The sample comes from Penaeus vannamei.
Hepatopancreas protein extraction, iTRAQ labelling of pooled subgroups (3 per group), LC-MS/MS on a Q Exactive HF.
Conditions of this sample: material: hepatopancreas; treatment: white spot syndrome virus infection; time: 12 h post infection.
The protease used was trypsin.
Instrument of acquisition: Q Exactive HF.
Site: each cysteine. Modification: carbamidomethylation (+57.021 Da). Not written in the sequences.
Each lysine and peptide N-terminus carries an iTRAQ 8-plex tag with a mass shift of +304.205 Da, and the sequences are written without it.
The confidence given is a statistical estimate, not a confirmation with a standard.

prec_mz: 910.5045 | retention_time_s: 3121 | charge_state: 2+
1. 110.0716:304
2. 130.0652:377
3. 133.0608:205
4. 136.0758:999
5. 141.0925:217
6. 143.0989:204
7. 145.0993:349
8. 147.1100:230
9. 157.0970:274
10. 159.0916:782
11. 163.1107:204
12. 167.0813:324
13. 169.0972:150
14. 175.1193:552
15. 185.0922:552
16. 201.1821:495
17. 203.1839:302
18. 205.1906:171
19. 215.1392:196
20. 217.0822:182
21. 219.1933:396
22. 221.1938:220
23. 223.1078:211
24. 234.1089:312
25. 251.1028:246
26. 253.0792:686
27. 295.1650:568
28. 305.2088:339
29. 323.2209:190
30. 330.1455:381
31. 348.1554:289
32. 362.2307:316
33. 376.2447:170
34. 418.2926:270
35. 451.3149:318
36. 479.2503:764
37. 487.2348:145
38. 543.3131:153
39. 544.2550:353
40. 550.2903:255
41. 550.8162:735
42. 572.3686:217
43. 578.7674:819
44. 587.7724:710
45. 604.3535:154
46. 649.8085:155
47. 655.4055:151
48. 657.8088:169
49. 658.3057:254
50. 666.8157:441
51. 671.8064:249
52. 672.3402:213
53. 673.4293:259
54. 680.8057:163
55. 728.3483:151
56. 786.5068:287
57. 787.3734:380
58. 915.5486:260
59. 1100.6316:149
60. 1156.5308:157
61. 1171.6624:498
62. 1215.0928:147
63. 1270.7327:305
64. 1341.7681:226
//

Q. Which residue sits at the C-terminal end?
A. L/I = leucine or isoleucine.

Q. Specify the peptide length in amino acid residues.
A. 15 amino acid residues.

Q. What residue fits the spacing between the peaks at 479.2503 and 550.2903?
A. Peak-to-peak difference 71.0400; matches alanine (A), residue mass 71.0371.

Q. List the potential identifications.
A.
#1 GPLTIEQGAVAPSYL (near certain)

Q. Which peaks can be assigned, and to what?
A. 295.17 is y2, 479.25 is y4, 550.29 is y5, 362.23 is b1, 572.37 is b3, 673.43 is b4, 786.51 is b5, 915.55 is b6, 1100.63 is b8, 1171.66 is b9, 1270.73 is b10, 1341.77 is b11, 655.41 is b4-18, 330.15 is internal-PSY-18, 348.16 is internal-PSY, 136.08 is Y immonium

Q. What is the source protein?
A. carbonyl reductase (NADPH) (C7M84_021111, A0A423SAA1), residues 278 to 292.

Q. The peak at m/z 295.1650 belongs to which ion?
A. You are looking at y2 at m/z 295.1650, which corresponds to the last 2 residues (YL), charge 1+.

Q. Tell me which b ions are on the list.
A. b1, b3, b4, b5, b6, b8, b9, b10 and b11.

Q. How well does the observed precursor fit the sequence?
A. The error is -4.9 ppm relative to the theoretical m/z of 910.5090.